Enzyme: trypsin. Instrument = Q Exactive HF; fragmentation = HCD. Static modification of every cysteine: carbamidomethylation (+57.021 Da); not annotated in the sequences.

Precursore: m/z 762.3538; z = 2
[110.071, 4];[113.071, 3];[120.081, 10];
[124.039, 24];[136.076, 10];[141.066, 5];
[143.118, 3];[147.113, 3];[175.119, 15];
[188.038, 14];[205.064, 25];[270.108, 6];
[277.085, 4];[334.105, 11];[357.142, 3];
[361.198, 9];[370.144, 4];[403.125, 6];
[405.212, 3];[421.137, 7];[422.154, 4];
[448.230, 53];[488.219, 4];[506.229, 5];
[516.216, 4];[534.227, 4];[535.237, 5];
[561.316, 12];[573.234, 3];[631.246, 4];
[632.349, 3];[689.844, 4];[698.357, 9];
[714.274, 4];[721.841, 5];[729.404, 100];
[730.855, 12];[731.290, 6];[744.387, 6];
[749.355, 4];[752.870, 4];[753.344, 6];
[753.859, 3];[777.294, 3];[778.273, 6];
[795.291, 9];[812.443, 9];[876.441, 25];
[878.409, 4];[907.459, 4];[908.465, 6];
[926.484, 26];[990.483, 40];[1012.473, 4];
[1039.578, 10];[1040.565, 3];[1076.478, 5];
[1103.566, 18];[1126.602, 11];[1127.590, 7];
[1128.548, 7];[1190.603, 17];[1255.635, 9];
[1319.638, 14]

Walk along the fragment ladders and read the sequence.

The neutral mass is 1522.693 Da for the 2+ precursor at m/z 762.3538.

Reading the y ions from the C-terminus, with water plus a proton (19.018) as the start:
y1 175.119: +156.101 = R
y2 361.198: +186.079 = W
y3 448.230: +87.032 = S
y4 561.316: +113.086 = L/I
y5 632.349: +71.033 = A
y6 729.404: +97.055 = P
y7 876.441: +147.037 = M(+15.99)
y8 990.483: +114.042 = N
y9 1103.566: +113.083 = L/I
y10 1190.603: +87.037 = S
y11 1319.638: +129.035 = E
What is left from the last y ion to MH+: 204.06 = a mass that would fit G + M(+15.99)

b series, N-terminal end first, starting from the mass of a proton (1.007):
b2 205.064: +204.057 = a mass that would fit G + M(+15.99)
b3 334.105: +129.041 = E
b4 421.137: +87.032 = S
b5 534.227: +113.090 = L/I
b7 795.291: +261.064 = a mass that would fit C(+57.02) + T, or M(+15.99) + N
b 1076.478: +281.187 = a gap of unknown composition
Between the last b ion and the whole peptide (MH+ - H2O): 429.21 = a gap of unknown composition

Together the steps give <gap 204.057>ESLNM(+15.99)PALSWR, with each open stretch written as its mass. L stands for leucine or isoleucine, which have the same mass.

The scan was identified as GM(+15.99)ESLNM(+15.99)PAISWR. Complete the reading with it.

- GM(+15.99): calculated 204.057, observed 204.057
The peptide's calculated mass is 1522.691 Da.

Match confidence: very strong, 99%
Ion assignments: {"y6+": 729.404, "y3+": 448.230, "y8+": 990.483, "y8-CH4SO+": 926.484, "b2+": 205.064, "y7+": 876.441, "y9+": 1103.566, "y10+": 1190.603, "y1+": 175.119, "y11+": 1319.638, "y4+": 561.316, "y10-CH4SO+": 1126.602, "b3+": 334.105, "y2+": 361.198, "b7+": 795.291, "y11-CH4SO+": 1255.635, "y7-CH4SO+": 812.443, "b4+": 421.137, "b3-CH4SO+": 270.108, "precursor-H2O++": 753.344, "b7-NH3+": 778.273, "b4-H2O+": 403.125, "a5+": 506.229, "b2-CH4SO+": 141.066, "b10+": 1076.478, "internal M(+15.99)E": 277.085, "b6-NH3+": 631.246, "b5-H2O+": 516.216, "b10-CH4SO+": 1012.473, "b5+": 534.227, "y5+": 632.349, "b4-CH4SO+": 357.142, "b7-H2O+": 777.294}